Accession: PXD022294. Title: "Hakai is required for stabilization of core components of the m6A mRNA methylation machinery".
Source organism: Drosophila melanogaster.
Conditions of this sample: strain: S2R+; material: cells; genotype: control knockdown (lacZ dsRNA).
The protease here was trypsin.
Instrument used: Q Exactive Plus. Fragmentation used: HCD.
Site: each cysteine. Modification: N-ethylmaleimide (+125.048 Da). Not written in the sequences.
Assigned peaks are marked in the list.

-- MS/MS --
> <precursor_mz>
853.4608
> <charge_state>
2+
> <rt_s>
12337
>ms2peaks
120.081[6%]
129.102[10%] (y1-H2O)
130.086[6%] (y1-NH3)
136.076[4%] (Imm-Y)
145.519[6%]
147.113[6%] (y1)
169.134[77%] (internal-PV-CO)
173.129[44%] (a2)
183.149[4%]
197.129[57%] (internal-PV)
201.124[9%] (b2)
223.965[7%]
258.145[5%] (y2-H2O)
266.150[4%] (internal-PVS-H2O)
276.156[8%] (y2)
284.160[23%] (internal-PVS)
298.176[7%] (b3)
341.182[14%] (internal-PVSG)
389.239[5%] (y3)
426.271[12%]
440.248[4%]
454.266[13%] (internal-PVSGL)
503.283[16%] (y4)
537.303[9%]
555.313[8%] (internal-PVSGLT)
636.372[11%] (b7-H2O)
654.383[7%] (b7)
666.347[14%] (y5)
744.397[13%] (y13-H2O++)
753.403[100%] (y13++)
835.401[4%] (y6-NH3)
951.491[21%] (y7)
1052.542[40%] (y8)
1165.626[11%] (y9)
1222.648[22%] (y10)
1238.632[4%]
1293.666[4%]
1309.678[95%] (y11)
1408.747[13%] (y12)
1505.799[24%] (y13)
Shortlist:
1. SIPVSGLTVWYNLEK (almost certain, 99%)
Mods: none
Molecular formula: C80H124N18O23
Calculated mass: 1704.9087 Da
Cleavages seen: 12 of 14
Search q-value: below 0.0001
Protein: Protein unc-13 homolog 4B (stac, Q9VBY8)
Position in protein: 305-319